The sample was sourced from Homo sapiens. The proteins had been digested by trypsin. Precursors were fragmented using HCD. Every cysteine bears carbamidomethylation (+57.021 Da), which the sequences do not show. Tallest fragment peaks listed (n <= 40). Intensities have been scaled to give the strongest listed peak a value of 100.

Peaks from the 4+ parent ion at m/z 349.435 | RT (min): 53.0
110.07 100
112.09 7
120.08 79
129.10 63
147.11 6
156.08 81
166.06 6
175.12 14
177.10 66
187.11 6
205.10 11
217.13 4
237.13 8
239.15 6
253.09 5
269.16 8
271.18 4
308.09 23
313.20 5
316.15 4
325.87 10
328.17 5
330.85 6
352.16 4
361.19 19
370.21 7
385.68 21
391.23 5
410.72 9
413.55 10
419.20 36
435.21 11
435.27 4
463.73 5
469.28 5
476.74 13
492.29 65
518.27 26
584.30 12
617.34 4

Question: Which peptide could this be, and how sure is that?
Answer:
* GVRFDVHDVTLH: 99%

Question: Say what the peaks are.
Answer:
imm. H	110.07
y1	156.08
imm. F	120.08
a2	129.10
int(RFD)	419.20
int(VRFD)	518.27
y6^2	361.19
y5	584.30
y10^3	413.55
y7^2	410.72
y2	269.16
int(VH)	237.13
imm. R-NH3	112.09
y3	370.21
int(HD)	253.09
b3	313.20
b8^2	463.73
y4	469.28
int(DVH)	352.16
int(DVT)	316.15